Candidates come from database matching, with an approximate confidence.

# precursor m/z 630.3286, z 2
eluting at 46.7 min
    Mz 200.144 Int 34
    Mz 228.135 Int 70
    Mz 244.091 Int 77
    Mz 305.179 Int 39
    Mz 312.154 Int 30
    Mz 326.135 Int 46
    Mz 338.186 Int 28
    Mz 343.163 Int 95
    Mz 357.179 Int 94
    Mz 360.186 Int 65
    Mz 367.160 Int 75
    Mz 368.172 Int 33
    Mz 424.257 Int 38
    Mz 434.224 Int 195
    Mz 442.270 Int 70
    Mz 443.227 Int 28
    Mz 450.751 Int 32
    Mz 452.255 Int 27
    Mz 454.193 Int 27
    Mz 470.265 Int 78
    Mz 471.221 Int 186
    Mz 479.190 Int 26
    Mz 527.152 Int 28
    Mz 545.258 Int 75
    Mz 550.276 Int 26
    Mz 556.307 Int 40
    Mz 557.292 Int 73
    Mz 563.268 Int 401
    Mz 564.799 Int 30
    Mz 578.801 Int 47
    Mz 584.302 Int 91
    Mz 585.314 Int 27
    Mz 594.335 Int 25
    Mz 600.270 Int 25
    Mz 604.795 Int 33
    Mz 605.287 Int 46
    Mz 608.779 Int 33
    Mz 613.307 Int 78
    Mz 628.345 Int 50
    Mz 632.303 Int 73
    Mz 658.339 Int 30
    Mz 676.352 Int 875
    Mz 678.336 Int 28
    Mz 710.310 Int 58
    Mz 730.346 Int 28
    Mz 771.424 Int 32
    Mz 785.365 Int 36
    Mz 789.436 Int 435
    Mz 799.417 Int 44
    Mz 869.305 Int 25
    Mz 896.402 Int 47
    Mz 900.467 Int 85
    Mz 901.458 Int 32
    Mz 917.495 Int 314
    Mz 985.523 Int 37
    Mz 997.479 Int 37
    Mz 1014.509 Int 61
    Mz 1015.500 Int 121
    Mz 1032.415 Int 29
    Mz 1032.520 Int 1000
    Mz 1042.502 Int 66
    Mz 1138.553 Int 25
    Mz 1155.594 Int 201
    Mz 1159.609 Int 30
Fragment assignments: y3 at 305.179; y4 at 434.224; y5 at 563.268; y6 at 676.352; y7 at 789.436; y8 at 917.495; y9 at 1032.520; b2 at 228.135; b3 at 343.163; b4 at 471.221; b5 at 584.302; y5-H2O at 545.258; y6-H2O at 658.339; y7-H2O at 771.424; y8-NH3 at 900.467; y9-H2O at 1014.509; y9-NH3 at 1015.500; y10-NH3++ at 564.799; b3-NH3 at 326.135; b4-NH3 at 454.193; a4 at 443.227; a5 at 556.307; int(DQ) at 244.091; int(IDQ) at 357.179
Likeliest peptide: NIDQIIEEGTK (confidence 99%)
Formula: C53H90N14O21; Calculated monoisotopic mass: 1258.6405 Da; Precursor mass error: +1.7 ppm; Backbone bonds with an ion: 7 of 10; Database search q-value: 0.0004; Protein match: Large ribosomal subunit protein P2 (EDS130_LOCUS9640, A0A816EM27); Residues the ladder does not order: N1-I2, G9-K11

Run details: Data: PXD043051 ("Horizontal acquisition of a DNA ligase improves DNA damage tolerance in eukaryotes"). Species of origin: Adineta vaga. Experimental condition: material: whole animal soluble protein extract. The proteins had been digested by trypsin. Instrument of acquisition: timsTOF Pro.